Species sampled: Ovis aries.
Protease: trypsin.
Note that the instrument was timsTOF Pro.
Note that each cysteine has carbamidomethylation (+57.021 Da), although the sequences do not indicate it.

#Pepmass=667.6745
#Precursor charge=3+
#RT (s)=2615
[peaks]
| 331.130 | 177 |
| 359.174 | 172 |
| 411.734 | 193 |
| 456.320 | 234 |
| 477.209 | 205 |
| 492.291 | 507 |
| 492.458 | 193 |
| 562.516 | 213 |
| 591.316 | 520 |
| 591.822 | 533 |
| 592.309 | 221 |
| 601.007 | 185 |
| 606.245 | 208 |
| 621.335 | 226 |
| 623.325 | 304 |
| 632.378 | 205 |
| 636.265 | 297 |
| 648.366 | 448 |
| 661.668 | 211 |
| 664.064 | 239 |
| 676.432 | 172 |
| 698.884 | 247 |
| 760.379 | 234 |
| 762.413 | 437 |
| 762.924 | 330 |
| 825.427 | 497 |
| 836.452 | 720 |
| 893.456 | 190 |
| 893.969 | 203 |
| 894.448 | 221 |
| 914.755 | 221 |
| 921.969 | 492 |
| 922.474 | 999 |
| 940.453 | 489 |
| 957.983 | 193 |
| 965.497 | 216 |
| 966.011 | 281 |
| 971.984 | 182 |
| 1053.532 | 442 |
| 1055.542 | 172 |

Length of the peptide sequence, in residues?
Residue count: 18.

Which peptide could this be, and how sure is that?
ASGDFQTIKLN[Deamidated]GFEVFAR
Probability: 99%
Next best: none in contention

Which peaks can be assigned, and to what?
{"y4": 492.291, "y5": 621.335, "y7": 825.427, "y8": 940.453, "y9": 1053.532, "y10^2": 591.316, "y13^2": 762.413, "y15^2": 893.456, "y16^2": 921.969, "y17^2": 965.497, "b4": 331.130, "b6": 606.245, "precursor-H2O^3": 661.668, "TIKL internal": 456.320, "y10^2 13C": 591.822, "y16^2 13C": 922.474}

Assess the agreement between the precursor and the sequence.
Theory gives m/z 667.6741; the error is then +0.7 ppm.